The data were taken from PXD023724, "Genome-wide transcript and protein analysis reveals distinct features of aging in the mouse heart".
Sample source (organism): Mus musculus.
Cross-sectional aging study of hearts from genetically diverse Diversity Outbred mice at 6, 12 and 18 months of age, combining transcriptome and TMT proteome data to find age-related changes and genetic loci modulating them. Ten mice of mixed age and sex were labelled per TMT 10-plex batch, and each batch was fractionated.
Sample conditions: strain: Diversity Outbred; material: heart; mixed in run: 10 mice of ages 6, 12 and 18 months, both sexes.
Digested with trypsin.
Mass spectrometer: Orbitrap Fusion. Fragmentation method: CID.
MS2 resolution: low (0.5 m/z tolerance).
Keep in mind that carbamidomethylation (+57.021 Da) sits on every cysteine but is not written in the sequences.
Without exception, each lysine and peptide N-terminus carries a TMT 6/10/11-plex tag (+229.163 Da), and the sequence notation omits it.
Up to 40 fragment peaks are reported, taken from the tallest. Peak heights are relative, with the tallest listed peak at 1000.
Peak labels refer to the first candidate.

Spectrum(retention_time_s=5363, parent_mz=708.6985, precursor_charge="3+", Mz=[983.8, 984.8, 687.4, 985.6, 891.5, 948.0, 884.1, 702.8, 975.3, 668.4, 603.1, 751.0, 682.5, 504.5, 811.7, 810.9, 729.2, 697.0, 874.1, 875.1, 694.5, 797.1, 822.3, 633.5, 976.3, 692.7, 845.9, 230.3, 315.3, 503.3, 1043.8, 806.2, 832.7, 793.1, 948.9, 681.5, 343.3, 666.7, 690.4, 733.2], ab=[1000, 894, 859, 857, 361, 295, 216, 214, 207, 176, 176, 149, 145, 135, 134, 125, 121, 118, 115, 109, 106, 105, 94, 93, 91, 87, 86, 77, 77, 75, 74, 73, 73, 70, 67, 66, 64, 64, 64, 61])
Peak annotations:
y2 +QK: 504.5
y3 +E: 633.5
y11++: 811.7
y12++ +C: 891.5
b1 +L: 343.3
b2 +C: 503.3
b5 +YVG: 822.3
b9++: 682.5
b11++ +QE: 810.9
a1: 315.3
p-H2O+++: 702.8
Match: LCYVGYNIEQEQK with a sodium ion in place of a proton (+21.982 Da) (unlocalised) (prob. 90%)
Precursor neutral mass: 2123.074 Da